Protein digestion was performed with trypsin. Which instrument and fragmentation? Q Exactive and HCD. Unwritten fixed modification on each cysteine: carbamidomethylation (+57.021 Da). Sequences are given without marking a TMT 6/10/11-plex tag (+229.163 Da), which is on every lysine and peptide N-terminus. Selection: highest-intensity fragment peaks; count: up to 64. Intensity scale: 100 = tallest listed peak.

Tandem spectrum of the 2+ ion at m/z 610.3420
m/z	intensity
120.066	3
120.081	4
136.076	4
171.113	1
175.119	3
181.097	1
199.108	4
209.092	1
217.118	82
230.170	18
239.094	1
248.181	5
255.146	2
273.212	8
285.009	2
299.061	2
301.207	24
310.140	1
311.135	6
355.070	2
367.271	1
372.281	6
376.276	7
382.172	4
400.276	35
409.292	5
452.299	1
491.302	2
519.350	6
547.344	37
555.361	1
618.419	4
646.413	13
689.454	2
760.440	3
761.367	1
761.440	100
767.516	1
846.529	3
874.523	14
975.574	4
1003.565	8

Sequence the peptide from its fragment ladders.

The precursor at m/z 610.3420 with charge 2+ has a neutral mass of 1218.669 Da.

The b-ion series, read from the N-terminus, with a start of 1.007 (one proton):
b1 301.207: +300.200 = A with the terminal +229.16
b2 400.276: +99.069 = V
b3 547.344: +147.068 = F
b4 646.413: +99.069 = V
b5 761.440: +115.027 = D
b6 874.523: +113.083 = L/I
b7 1003.565: +129.042 = E
Remainder from the last b ion to MH+ minus water: 198.10 = possibly P + T (order not shown)

Sequence with mass gaps: AVFVDLE<gap 198.10>. L stands for leucine or isoleucine, which have the same mass.

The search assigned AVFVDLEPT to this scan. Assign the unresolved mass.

PT accounts for the 198.10 gap (calc. 198.100).
Its calculated mass is 1218.670 Da, and the precursor gives 1218.669.

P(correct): 99%
Marked peaks: b5 at 761.440, y2 at 217.118, b3 at 547.344, b2 at 400.276, b1 at 301.207, whole tag at 230.170, b6 at 874.523, b4 at 646.413, b7 at 1003.565, a1 at 273.212, a3 at 519.350, a2 at 372.281, y2-H2O at 199.108, immonium F at 120.081, a7 at 975.574, a4 at 618.419, a6 at 846.529, y1 at 120.066